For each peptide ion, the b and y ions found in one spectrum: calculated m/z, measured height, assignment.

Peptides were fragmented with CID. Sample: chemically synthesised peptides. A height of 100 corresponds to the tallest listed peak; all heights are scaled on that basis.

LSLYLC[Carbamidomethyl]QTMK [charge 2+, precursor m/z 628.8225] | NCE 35
201.123;9.6 = b2
278.153;12.5 = y2
314.207;14.2 = b3
334.149;9.2 = y5++
379.201;29.2 = y3
472.222;19.4 = y7++
477.271;24.1 = b4
507.260;38.2 = y4
528.764;93.0 = y8++
572.280;51.9 = y9++
590.355;31.6 = b5
667.290;100.0 = y5
750.385;21.5 = b6
780.374;97.6 = y6
878.444;31.9 = b7
943.438;83.0 = y7
979.492;12.8 = b8
1056.522;34.9 = y8
1110.532;19.5 = b9
1143.554;9.2 = y9

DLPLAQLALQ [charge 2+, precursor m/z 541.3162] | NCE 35
229.118;1.5 = b2
260.160;5.6 = y2
326.171;1.0 = b3
331.198;4.6 = y3
439.255;3.9 = b4
444.282;100.0 = y4
510.292;14.1 = b5
572.340;9.3 = y5
638.351;96.7 = b6
643.377;5.2 = y6
751.435;7.4 = b7
756.461;0.3 = y7
822.472;5.3 = b8
853.514;5.6 = y8
935.556;8.6 = b9

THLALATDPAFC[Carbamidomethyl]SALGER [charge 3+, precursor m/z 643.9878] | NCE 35
212.121;0.1 = b4++
239.114;1.7 = b2
273.156;1.5 = y5++
304.162;13.6 = y2
304.182;13.6 = b6++
352.198;3.0 = b3
361.183;57.8 = y3
396.687;10.9 = y7++
412.219;4.3 = b8++
423.235;3.9 = b4
460.745;22.1 = b9++
470.221;51.5 = y8++
474.267;40.2 = y4
496.264;15.1 = b10++
505.740;2.4 = y9++
536.319;6.2 = b5
545.304;29.7 = y5
554.266;100.0 = y10++
569.798;61.3 = b11++
611.780;14.5 = y11++
632.336;63.4 = y6
649.814;1.4 = b12++
697.822;8.6 = y13++
708.404;8.1 = b7
728.848;49.5 = b14++
754.364;2.5 = y14++
785.390;73.5 = b15++
789.883;2.3 = y15++
792.367;68.0 = y7
813.901;15.9 = b16++
823.431;46.3 = b8
846.425;3.5 = y16++
878.422;42.2 = b17++
914.954;0.3 = y17++
920.484;1.1 = b9
939.435;32.0 = y8
991.521;33.4 = b10
1010.472;4.1 = y9
1107.525;8.1 = y10
1138.589;6.6 = b11
1222.552;0.5 = y11

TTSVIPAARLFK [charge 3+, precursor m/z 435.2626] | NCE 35
147.113;0.5 = y1
203.103;14.2 = b2
204.136;1.6 = y3++
282.187;0.1 = y4++
290.135;0.2 = b3
294.181;0.2 = y2
353.224;0.2 = y6++
389.203;1.7 = b4
401.750;7.0 = y7++
407.265;3.2 = y3
449.261;0.2 = b9++
458.292;7.6 = y8++
502.287;0.3 = b5
505.803;0.1 = b10++
507.827;10.5 = y9++
551.343;100.0 = y10++
563.366;0.1 = y4
579.338;1.0 = b11++
599.340;0.1 = b6
601.866;6.1 = y11++
634.404;0.1 = y5
670.377;0.3 = b7
705.441;0.3 = y6
741.414;0.2 = b8
802.493;1.5 = y7
915.577;0.1 = y8

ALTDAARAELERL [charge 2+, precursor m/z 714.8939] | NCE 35
286.176;2.1 = b3
288.203;13.8 = y2
365.708;0.2 = y6++
401.203;1.5 = b4
417.246;7.6 = y3
443.759;3.5 = y7++
472.240;1.7 = b5
479.277;1.9 = y8++
506.775;2.7 = b10++
514.796;100.0 = y9++
530.330;26.2 = y4
543.277;1.3 = b6
571.296;0.5 = b11++
572.309;5.2 = y10++
622.833;6.0 = y11++
649.347;31.7 = b12++
679.375;2.7 = y12++
699.378;10.4 = b7
730.409;14.9 = y6
770.416;3.7 = b8
886.510;1.0 = y7
899.458;33.3 = b9
957.548;1.0 = y8
1012.542;9.6 = b10
1028.585;0.3 = y9
1141.585;28.1 = b11
1143.612;1.7 = y10
1244.659;0.4 = y11

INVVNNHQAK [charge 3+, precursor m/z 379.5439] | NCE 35
147.113;0.7 = y1
173.608;0.1 = y3++
218.150;0.3 = y2
228.134;15.3 = b2
242.137;0.5 = y4++
299.159;1.5 = y5++
327.203;3.5 = b3
346.208;1.4 = y3
356.180;11.5 = y6++
396.212;0.5 = b7++
405.714;31.4 = y7++
426.271;0.5 = b4
455.249;100.0 = y8++
460.241;1.4 = b8++
483.267;1.2 = y4
495.759;2.0 = b9++
512.270;48.4 = y9++
540.314;0.1 = b5
597.310;0.7 = y5
654.357;0.1 = b6
711.353;2.1 = y6
791.416;0.1 = b7
810.422;1.1 = y7
919.474;0.1 = b8

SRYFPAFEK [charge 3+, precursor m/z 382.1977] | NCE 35
138.581;0.4 = y2++
147.113;12.7 = y1
204.106;2.2 = b3++
212.116;6.3 = y3++
244.140;51.1 = b2
276.155;3.9 = y2
277.640;16.5 = b4++
296.160;100.0 = y5++
326.166;46.0 = b5++
361.685;96.4 = b6++
407.204;13.0 = b3
423.224;53.5 = y3
435.219;7.1 = b7++
451.226;23.3 = y7++
494.261;35.5 = y4
499.740;37.8 = b8++
529.277;14.3 = y8++
554.272;53.6 = b4
591.314;42.1 = y5
651.325;5.3 = b5
722.362;1.8 = b6
869.430;0.3 = b7

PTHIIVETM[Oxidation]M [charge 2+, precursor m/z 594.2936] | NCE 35
199.108;0.2 = b2
297.094;11.0 = y2
331.205;0.5 = b6++
336.167;3.5 = b3
395.727;0.6 = b7++
398.141;23.1 = y3
446.250;4.4 = b8++
449.251;15.7 = b4
519.768;21.7 = b9++
527.184;75.1 = y4
545.767;1.3 = y9++
562.335;63.1 = b5
626.252;29.5 = y5
661.403;100.0 = b6
739.336;10.3 = y6
790.446;29.0 = b7
852.421;1.5 = y7
891.493;11.9 = b8
989.479;0.3 = y8
1038.529;4.5 = b9